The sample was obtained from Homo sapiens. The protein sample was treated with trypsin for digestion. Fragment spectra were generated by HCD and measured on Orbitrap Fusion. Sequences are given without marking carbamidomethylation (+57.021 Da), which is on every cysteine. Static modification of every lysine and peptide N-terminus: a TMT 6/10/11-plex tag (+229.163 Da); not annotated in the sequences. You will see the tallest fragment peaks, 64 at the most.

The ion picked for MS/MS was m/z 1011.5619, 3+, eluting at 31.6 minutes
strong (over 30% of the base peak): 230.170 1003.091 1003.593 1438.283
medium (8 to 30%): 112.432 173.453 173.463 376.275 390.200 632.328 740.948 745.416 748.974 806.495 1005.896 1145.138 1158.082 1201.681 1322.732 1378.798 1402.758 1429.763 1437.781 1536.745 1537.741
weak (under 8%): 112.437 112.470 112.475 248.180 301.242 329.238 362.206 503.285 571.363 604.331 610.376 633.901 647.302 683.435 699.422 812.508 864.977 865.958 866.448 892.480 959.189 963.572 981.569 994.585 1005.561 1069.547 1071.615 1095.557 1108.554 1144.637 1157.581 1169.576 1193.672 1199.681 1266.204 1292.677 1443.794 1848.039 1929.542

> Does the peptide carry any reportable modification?
No, none.

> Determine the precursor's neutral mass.
Applying (m/z − 1.00728) × 3 yields 3031.664 Da.

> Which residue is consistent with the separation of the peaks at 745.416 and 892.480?
The peaks are 147.064 apart, matching phenylalanine (F) with residue mass 147.068.

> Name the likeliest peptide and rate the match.
CLELFSELAEDKENYKK, 99%

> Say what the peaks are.
230.170 whole tag, 748.974 y_6++, 632.328 b_3+, 806.495 y_7++, 1005.896 precursor-NH3+++, 376.275 y_1+, 1145.138 y_13++ M+1, 390.200 b_1+, 1537.741 b_11+ M+1, 745.416 b_4+, 1536.745 b_11+, 503.285 b_2+, 892.480 b_5+, 1144.637 y_13++, 1108.554 b_7+, 1005.561 precursor-H2O+++, 362.206 a_1+, 1292.677 b_9+, 604.331 a_3+